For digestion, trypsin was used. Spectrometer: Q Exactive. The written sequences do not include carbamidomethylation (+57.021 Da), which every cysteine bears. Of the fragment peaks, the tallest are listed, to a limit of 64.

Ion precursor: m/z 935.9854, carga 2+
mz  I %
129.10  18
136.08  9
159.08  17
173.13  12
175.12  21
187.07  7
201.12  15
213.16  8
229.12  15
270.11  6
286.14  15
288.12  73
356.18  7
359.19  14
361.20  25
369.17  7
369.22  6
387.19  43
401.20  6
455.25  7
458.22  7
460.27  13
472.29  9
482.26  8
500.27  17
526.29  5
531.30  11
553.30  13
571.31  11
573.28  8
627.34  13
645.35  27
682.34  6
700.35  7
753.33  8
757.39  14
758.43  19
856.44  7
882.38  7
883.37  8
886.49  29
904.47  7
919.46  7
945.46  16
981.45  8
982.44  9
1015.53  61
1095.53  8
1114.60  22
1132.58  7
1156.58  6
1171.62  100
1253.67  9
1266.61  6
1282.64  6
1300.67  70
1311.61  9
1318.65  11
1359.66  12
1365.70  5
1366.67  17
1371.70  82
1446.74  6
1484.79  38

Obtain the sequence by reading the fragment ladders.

Precursor m/z 935.9854, charge 2+, neutral mass 1869.956 Da.

With water plus a proton (19.018) as the starting point, the y ladder from the C-terminus reads:
y1 175.12: +156.10 = R
y2 361.20: +186.08 = W
y3 460.27: +99.07 = V
y4 531.30: +71.03 = A
y5 645.35: +114.05 = N
y6 758.43: +113.08 = L/I
y7 886.49: +128.06 = Q
y8 1015.53: +129.04 = E
y9 1114.60: +99.07 = V
y10 1171.62: +57.02 = G
y11 1300.67: +129.05 = E
y12 1371.70: +71.03 = A
y13 1484.79: +113.09 = L/I
Taking the last y ion from MH+ leaves 386.17 = a gap that this step does not resolve

b series, reading in from the N-terminus, initial value a proton (1.007):
b2 159.08: +158.07 = a gap (could be A + S, or G + T, in either order)
b3 288.12: +129.04 = E
b4 387.19: +99.07 = V
b5 500.27: +113.08 = L/I
b6 571.31: +71.04 = A
b7 700.35: +129.04 = E
b 856.44: +156.09 = a gap (could be R, or G + V, in either order)

Putting the steps together: <gap 158.07>EVLAEGVEQLNAVWR. This is not a full sequence. L = Leu or Ile.

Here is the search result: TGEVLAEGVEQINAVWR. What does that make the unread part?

Gap 158.07 -> TG (158.069)
The whole peptide comes to 1869.958 Da, against 1869.956 measured.

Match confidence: 99%
Ions assigned:
- 175.12: y(1)
- 361.20: y(2)
- 460.27: y(3)
- 531.30: y(4)
- 645.35: y(5)
- 758.43: y(6)
- 886.49: y(7)
- 1015.53: y(8)
- 1114.60: y(9)
- 1171.62: y(10)
- 1300.67: y(11)
- 1371.70: y(12)
- 1484.79: y(13)
- 159.08: b(2)
- 288.12: b(3)
- 387.19: b(4)
- 500.27: b(5)
- 571.31: b(6)
- 700.35: b(7)
- 856.44: b(9)
- 270.11: b(3)-H2O
- 369.17: b(4)-H2O
- 482.26: b(5)-H2O
- 553.30: b(6)-H2O
- 682.34: b(7)-H2O
- 1095.53: b(11)-H2O
- 359.19: a(4)
- 187.07: GE internal
- 201.12: EV-CO internal
- 213.16: VL internal
- 229.12: EV internal
- 286.14: GEV internal